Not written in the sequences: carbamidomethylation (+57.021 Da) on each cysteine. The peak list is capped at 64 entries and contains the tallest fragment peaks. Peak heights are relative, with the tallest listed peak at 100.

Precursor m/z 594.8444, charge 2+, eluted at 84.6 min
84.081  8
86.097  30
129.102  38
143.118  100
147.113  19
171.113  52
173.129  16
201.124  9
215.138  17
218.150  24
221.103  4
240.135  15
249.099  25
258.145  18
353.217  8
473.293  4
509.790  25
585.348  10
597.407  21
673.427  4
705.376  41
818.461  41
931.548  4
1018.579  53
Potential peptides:
1) AVSLLSDEVKK | confident, 99%
Modified residues: none
Calculated monoisotopic mass: 1187.6762 Da
Bonds covered: 5 of 10
Taxon: Pseudomonas putida
Observed mass: 1187.674 Da
Order not shown by the fragments: A1-V2, S6-K10
Peak labels: 147.113 = y1; 705.376 = y6; 818.461 = y7; 931.548 = y8; 1018.579 = y9; 509.790 = y9++; 171.113 = b2; 258.145 = b3; 129.102 = y1-H2O; 240.135 = b3-H2O; 353.217 = b4-H2O; 143.118 = a2; 173.129 = internal SL-CO; 201.124 = internal SL; 84.081 = imm K-NH3; 86.097 = imm L/I

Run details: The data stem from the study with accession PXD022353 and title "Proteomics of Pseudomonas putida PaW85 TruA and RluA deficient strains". The material is from Pseudomonas putida KT2440. The sample: strain: PaW85 (KT2440 isogenic); material: whole cells; genotype: rluA deletion; medium: M9 glucose + casamino acids; time: mid-log phase. Enzymatic digestion was performed using trypsin. The peptides were measured on LTQ Orbitrap XL.